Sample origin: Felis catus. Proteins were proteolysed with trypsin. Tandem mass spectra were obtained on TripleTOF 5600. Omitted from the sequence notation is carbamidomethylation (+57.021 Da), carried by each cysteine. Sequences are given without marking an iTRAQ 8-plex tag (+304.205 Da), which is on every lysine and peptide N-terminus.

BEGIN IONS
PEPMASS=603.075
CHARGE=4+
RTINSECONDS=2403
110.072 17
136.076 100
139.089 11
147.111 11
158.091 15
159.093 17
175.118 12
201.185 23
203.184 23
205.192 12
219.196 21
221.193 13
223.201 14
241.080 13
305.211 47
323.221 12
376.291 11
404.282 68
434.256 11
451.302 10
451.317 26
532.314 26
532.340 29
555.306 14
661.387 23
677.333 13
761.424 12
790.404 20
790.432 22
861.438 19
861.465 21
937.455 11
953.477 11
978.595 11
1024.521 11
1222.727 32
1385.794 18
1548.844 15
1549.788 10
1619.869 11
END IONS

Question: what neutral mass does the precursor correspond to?
In daltons, 2408.271, from (m/z − 1.00728) × 4.

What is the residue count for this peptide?
The peptide is 14 residues long.

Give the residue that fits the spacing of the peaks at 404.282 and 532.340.
The gap equals 128.058 and corresponds to glutamine (Q), which has a residue mass of 128.059.

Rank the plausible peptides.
{"VQEEAYYLMEELRK": "99%"}

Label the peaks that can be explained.
136.076 Imm-Y
404.282 b1
305.211 whole tag
1222.727 y7
532.340 b2
451.317 y1
661.387 b3
790.432 b4
861.465 b5
1385.794 y8
1548.844 y9
1619.869 y10
1024.521 b6
376.291 a1
978.595 y5

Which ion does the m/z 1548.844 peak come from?
That's y9 at m/z 1548.844, in other words the last 9 residues (YYLMEELRK), charge 1+.

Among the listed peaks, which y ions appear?
y1, y5, y7, y8, y9 and y10.

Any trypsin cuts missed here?
The number of missed sites is 1: after R13.